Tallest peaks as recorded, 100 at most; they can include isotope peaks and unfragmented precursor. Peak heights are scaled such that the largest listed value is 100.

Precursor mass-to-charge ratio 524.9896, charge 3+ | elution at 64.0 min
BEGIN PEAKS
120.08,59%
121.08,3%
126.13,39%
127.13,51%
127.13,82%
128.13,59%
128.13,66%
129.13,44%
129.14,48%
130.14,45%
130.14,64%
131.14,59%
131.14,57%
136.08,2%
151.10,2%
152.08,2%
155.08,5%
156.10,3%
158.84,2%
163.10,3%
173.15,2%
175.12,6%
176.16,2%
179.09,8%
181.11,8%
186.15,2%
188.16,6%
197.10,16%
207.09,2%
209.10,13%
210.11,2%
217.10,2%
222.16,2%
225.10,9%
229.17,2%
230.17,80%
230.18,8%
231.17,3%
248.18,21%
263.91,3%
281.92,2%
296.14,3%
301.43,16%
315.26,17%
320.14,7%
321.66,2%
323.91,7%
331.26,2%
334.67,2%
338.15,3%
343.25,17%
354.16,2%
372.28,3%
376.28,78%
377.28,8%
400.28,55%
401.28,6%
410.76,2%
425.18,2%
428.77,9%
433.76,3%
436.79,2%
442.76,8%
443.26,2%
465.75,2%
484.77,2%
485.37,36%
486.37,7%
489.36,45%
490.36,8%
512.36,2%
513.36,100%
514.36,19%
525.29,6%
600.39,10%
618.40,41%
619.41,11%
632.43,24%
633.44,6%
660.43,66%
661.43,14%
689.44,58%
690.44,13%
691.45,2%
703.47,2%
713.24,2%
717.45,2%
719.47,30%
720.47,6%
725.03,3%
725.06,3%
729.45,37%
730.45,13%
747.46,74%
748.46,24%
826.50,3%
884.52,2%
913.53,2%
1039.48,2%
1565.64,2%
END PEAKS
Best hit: [TMT6plex]-IGLFSHAEIK[TMT6plex] 0.99
Modified residues: a TMT 6/10/11-plex tag on the N-terminus and a TMT 6/10/11-plex tag on K10
Calculated monoisotopic mass: 1571.9441 Da
Precursor error: +1.8 ppm
Intensity explained: 91%
Bonds covered: 9 of 9
Source protein: U3 small nucleolar RNA-associated protein 6 homolog (Utp6, Q8VCY6)
Position in protein: 22-31
Organism: Mus musculus
Precursor neutral mass: 1571.947 Da
Residues the ladder does not order: none
Identified fragments:
m/z 120.08: Imm-F
m/z 121.08: Imm-F M+1
m/z 126.13: tag reporter
m/z 127.13: tag reporter
m/z 127.13: tag reporter
m/z 128.13: tag reporter
m/z 128.13: tag reporter
m/z 129.13: tag reporter
m/z 129.14: tag reporter
m/z 130.14: tag reporter
m/z 130.14: tag reporter
m/z 131.14: tag reporter
m/z 131.14: tag reporter
m/z 181.11: internal HA-CO
m/z 197.10: internal SH-CO
m/z 207.09: internal SH-H2O
m/z 209.10: internal HA
m/z 210.11: internal HA M+1
m/z 225.10: internal SH
m/z 230.17: whole tag
m/z 231.17: whole tag M+1
m/z 296.14: internal SHA
m/z 315.26: a1
m/z 320.14: internal HAE-H2O
m/z 338.15: internal HAE
m/z 343.25: b1
m/z 372.28: a2
m/z 376.28: y1
m/z 377.28: y1 M+1
m/z 400.28: b2
m/z 401.28: b2 M+1
m/z 425.18: internal SHAE
m/z 433.76: b6-H2O^2
m/z 442.76: b6^2
m/z 443.26: b6^2 M+1
m/z 485.37: a3
m/z 486.37: a3 M+1
m/z 489.36: y2
m/z 490.36: y2 M+1
m/z 513.36: b3
m/z 514.36: b3 M+1
m/z 600.39: y3-H2O
m/z 618.40: y3
m/z 619.41: y3 M+1
m/z 632.43: a4
m/z 633.44: a4 M+1
m/z 660.43: b4
m/z 661.43: b4 M+1
m/z 689.44: y4
m/z 690.44: y4 M+1
m/z 691.45: y4 M+2
m/z 719.47: a5
m/z 720.47: a5 M+1
m/z 729.45: b5-H2O
m/z 730.45: b5-H2O M+1
m/z 747.46: b5
m/z 748.46: b5 M+1
m/z 826.50: y5
m/z 884.52: b6
m/z 913.53: y6

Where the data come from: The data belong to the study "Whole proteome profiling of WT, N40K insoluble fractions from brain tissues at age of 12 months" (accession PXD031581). Sampled organism(s): Mus musculus. Enzyme: trypsin. Instrument used: Q Exactive HF. Fragmentation used: HCD.